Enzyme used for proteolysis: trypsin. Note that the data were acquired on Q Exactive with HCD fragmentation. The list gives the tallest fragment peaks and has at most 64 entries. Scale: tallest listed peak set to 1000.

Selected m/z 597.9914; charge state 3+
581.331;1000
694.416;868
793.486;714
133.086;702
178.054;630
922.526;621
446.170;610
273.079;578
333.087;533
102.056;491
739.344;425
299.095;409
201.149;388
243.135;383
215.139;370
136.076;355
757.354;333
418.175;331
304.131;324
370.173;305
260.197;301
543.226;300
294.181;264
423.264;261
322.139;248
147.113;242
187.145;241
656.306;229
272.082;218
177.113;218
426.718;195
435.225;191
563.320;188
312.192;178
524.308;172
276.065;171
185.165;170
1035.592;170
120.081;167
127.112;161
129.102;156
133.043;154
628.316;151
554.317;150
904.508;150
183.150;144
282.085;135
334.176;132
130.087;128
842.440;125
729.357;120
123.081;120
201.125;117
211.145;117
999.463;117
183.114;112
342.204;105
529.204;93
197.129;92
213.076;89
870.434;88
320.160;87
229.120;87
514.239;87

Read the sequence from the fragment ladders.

With a charge of 3+, the precursor at m/z 597.9914 amounts to 1790.952 Da as a neutral molecule.

Reading the y ions from the C-terminus, with water plus a proton (19.018) as the start:
y1 147.113: +128.095 = K
y2 260.197: +113.084 = L/I
y3 423.264: +163.067 = Y
y4 524.308: +101.044 = T
y5 581.331: +57.023 = G
y6 694.416: +113.085 = L/I
y7 793.486: +99.070 = V
y8 922.526: +129.040 = E
y9 1035.592: +113.066 = L/I
Subtracting the last y ion from MH+: 756.37 = a gap, left open

Here is the b series, read from the N-terminus and starting from a proton (1.007):
b2 276.065: +275.058 = possibly C(+57.02) + D (order not shown)
b3 333.087: +57.022 = G
b4 446.170: +113.083 = L/I
b5 543.226: +97.056 = P
b6 656.306: +113.080 = L/I
b7 757.354: +101.048 = T
b8 870.434: +113.080 = L/I

That gives [275.058 Da]GLPLTLEVLGTYLK; these steps do not settle the rest. Any L could be I.

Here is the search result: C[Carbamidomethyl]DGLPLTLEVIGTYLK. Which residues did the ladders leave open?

Gap 275.058 -> C[Carbamidomethyl]D (275.058)
Whole peptide: calculated 1790.949 Da, measured 1790.952.

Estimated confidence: firm
Ions assigned:
mz,ion
102.06,imm E
129.10,y1-H2O
130.09,y1-NH3
133.04,a1
136.08,imm Y
147.11,y1
183.15,internal LP-CO
187.15,internal LT-CO
197.13,internal LT-H2O
201.13,internal EV-CO
211.15,internal LP
215.14,internal LT
229.12,internal EV
243.14,internal LE
260.20,y2
276.07,b2
294.18,internal PLT-H2O
304.13,internal GTY-H2O
312.19,internal PLT
322.14,internal GTY
333.09,b3
342.20,internal LEV
418.18,a4
423.26,y3
435.23,internal IGTY
446.17,b4
524.31,y4
543.23,b5
554.32,internal PLTLE
563.32,y5-H2O
581.33,y5
628.32,a6
656.31,b6
694.42,y6
729.36,a7
739.34,b7-H2O
757.35,b7
793.49,y7
842.44,a8
870.43,b8
904.51,y8-H2O
922.53,y8
1035.59,y9